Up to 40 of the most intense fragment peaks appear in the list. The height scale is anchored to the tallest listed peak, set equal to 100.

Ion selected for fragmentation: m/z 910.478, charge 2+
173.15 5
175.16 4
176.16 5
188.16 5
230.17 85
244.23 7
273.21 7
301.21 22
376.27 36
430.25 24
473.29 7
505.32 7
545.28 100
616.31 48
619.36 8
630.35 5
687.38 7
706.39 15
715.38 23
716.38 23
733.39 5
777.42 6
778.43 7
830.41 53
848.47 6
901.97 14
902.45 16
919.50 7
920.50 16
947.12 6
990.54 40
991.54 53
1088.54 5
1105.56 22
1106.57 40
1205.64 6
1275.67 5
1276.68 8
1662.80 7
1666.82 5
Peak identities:
mz,ion
230.17,whole tag
273.21,a1
301.21,b1
376.27,y1
430.25,b2
505.32,y2
545.28,b3
616.31,b4
619.36,y3
687.38,a5
706.39,y4
715.38,b5
777.42,y5
830.41,b6
848.47,y6
919.50,y7
990.54,y8
1088.54,y9-NH3
1105.56,y9
1275.67,y11
Call: (tmt)-AEDAVDAAAASNEK(tmt)
Match probability: 99%
Theoretical neutral mass: 1818.9365 Da | Explained intensity: 68% | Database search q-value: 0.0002 | Source protein: Fungal lipase-type domain-containing protein (CHLRE_09g390615v5, A0A2K3DE56) | Protein positions: 405-418 | Precursor neutral mass: 1818.941 Da

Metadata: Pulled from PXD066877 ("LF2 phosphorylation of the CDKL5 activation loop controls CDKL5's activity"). The analysed material came from Chlamydomonas reinhardtii. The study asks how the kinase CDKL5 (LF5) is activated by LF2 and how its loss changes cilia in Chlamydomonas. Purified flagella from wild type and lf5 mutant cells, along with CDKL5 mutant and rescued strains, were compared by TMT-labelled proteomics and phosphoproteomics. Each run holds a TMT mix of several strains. Sample conditions: method: TMT 6-plex, Q Exactive Plus. The protein sample was treated with trypsin for digestion. Fragmentation mode: HCD.